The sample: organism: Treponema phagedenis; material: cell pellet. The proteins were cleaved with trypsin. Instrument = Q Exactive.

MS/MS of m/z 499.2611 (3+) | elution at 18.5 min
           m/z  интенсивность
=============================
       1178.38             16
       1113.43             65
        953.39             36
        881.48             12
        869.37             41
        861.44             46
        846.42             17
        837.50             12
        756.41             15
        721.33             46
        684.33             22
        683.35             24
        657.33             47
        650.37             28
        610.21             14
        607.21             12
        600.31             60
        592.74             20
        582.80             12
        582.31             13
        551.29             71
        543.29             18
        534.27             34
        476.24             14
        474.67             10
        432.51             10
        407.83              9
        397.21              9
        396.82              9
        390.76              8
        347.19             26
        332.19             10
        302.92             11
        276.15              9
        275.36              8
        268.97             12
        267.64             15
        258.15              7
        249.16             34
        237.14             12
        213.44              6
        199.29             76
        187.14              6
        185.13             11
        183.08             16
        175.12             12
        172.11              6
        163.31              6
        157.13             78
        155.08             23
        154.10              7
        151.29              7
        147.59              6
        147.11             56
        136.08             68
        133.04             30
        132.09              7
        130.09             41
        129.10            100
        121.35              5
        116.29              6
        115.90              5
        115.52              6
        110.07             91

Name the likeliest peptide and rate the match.
KGEVHVVM(+15.99)GPNGAGK - 0.99

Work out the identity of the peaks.
110.07 immonium H
129.10 y1-H2O+
130.09 y1-NH3+
147.11 y1+
258.15 y3-NH3+
267.64 b5-NH3++
276.15 b5++
332.19 y4+
397.21 b4-NH3+
534.27 b5-NH3+
543.29 y6+
551.29 b5+
582.80 b11++
600.31 y7+
650.37 b6+
683.35 y8-CH4SO+
846.42 y9+
881.48 y10-CH4SO+

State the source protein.
Component of SufBCD complex, ATP-binding component of ABC superfamily (sufC, A0A0B7GTI4, Treponema phagedenis), residues 29 to 43 (shared; other genes: 1).

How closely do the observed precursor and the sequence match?
Against the calculated m/z of 499.2610, the error is +0.1 ppm.

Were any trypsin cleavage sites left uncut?
Number missed: 1, directly after K1.